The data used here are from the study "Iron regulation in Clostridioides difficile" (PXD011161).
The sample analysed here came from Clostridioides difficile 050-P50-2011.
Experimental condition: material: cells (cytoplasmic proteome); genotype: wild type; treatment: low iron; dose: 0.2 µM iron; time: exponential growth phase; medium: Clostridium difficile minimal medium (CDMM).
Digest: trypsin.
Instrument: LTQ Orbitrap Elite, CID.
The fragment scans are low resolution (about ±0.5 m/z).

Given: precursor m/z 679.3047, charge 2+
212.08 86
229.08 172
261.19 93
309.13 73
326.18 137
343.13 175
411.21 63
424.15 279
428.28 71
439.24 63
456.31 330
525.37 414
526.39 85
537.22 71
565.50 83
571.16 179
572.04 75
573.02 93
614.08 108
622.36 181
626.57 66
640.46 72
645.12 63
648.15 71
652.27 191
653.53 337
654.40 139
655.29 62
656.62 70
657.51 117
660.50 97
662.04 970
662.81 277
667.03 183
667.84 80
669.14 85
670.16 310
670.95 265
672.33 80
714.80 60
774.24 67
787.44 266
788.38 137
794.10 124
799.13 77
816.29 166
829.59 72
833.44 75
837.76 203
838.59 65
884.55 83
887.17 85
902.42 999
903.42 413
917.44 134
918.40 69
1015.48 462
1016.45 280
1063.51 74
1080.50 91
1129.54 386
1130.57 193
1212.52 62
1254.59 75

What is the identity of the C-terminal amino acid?
Lysine, K.

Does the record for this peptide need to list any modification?
No, there is none to report.

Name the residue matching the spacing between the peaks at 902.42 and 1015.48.
It works out to 113.06, which fits leucine or isoleucine (L/I) (residue mass 113.08).

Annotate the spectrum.
212.08 b2-NH3, 229.08 b2, 261.19 y2, 326.18 b3-NH3, 343.13 b3, 424.15 y3, 428.28 a4, 439.24 b4-NH3, 456.31 b4, 525.37 y4, 526.39 y4 isotope, 565.50 y9++, 571.16 b5, 572.04 b5 isotope, 622.36 y10++, 670.16 parent-H2O++, 672.33 y5, 787.44 y6, 788.38 y6 isotope, 816.29 b7-NH3, 833.44 b7, 902.42 y7, 903.42 y7 isotope, 917.44 b8-NH3, 918.40 b8-NH3 isotope, 1015.48 y8, 1016.45 y8 isotope, 1080.50 b9-NH3, 1129.54 y9, 1130.57 y9 isotope

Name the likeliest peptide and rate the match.
NNNLDDFTYNK
Confidence: very strong

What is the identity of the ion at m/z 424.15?
It is y3 at m/z 424.15: the last 3 residues (YNK), charge 1+.

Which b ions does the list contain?
b2, b3, b4, b5 and b7.